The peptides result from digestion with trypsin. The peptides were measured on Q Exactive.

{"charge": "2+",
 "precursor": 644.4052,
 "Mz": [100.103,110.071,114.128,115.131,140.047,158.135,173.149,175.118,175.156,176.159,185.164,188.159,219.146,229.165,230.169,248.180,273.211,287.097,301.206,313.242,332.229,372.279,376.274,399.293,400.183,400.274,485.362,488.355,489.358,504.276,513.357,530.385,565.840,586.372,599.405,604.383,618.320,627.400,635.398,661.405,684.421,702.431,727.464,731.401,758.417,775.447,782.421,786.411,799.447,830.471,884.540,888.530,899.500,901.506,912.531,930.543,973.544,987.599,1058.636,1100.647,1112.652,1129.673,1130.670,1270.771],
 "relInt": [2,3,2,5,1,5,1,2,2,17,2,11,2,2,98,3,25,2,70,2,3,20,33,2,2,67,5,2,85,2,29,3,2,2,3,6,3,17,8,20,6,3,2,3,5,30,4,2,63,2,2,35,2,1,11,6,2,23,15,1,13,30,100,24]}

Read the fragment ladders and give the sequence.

Precursor m/z = 644.4052, charge = 2+, neutral mass = 1286.796 Da.

y series, C-terminal end first, starting from the mass of water plus a proton (19.018):
y1 376.274: +357.256 = K(+229.16)
y2 489.358: +113.084 = L/I
y3 604.383: +115.025 = D
y4 661.405: +57.022 = G
y5 775.447: +114.042 = N
y6 888.530: +113.083 = L/I
y7 987.599: +99.069 = V
Gap between the last y ion and the whole peptide (MH+): 300.20 = A with the terminal +229.16

The b-ion series, read from the N-terminus, with a start of 1.007 (one proton):
b1 301.206: +300.199 = A with the terminal +229.16
b2 400.274: +99.068 = V
b3 513.357: +113.083 = L/I
b4 627.400: +114.043 = N
b5 684.421: +57.021 = G
b6 799.447: +115.026 = D
b7 912.531: +113.084 = L/I
The whole peptide (MH+ - H2O) lies 357.26 above the last b ion, matching K(+229.16)

The matching peptide is [+229.1629]-AVLNGDLK[+229.1629]; 1286.796 Da is its calculated mass. The steps do not tell L from I, so the letters chosen there are not shown by the ladders.

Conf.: near certain
Annotated peaks: cleaved tag at 230.169 | a1 at 273.211 | int(NGD) at 287.097 | b1 at 301.206 | a2 at 372.279 | y1 at 376.274 | int(LNGD) at 400.183 | b2 at 400.274 | a3 at 485.362 | y2 at 489.358 | b3 at 513.357 | y3-18 at 586.372 | a4 at 599.405 | y3 at 604.383 | b4 at 627.400 | parent-18^2 at 635.398 | y4 at 661.405 | b5 at 684.421 | y5-17 at 758.417 | y5 at 775.447 | b6-17 at 782.421 | b6 at 799.447 | a7 at 884.540 | y6 at 888.530 | b7 at 912.531 | y7 at 987.599